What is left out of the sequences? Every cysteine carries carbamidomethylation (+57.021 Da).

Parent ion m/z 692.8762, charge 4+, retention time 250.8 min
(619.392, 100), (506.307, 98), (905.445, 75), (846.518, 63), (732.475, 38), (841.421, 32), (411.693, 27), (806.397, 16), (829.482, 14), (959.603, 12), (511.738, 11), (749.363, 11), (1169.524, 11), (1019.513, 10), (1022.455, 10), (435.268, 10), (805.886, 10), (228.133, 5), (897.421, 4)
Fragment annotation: internal-IN (228.133) | b(7)++ (411.693) | y(3) (435.268) | y(4) (506.307) | b(9)++ (511.738) | y(5) (619.392) | y(6) (732.475) | b(13)++ (749.363) | b(14)++ (805.886) | y(7)-NH3 (829.482) | b(15)++ (841.421) | y(7) (846.518) | b(16)++ (905.445) | y(8) (959.603) | b(9) (1022.455) | b(10) (1169.524)
Putative peptide: RIHNDADAEFKEALAQINLIALFR - 99%
Modified residues: none
Molecular formula: C124H198N36O36
Theoretical neutral mass: 2767.4769 Da
Precursor mass error: -0.5 ppm
Explained intensity: 94%
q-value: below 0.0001
From protein: 2-oxo-4-hydroxy-4-carboxy-5-ureidoimidazoline decarboxylase (pucL, Q88F12)
Residues: 144-167
Protein's organism: Pseudomonas putida
Observed mass: 2767.476 Da
Order taken from the database: R1-D7, A8-E9, K11-A13, L22-R24

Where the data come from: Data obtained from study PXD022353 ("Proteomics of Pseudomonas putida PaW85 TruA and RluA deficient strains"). Sample: Pseudomonas putida KT2440. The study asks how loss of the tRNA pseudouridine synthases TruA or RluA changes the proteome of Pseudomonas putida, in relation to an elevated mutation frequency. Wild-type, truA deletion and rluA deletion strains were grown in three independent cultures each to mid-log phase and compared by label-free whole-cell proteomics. Conditions of this sample: strain: PaW85 (KT2440 isogenic); material: whole cells; genotype: rluA deletion; medium: M9 glucose + casamino acids; time: mid-log phase. Proteins were subjected to digestion with trypsin. What were the spectra measured on? LTQ Orbitrap XL.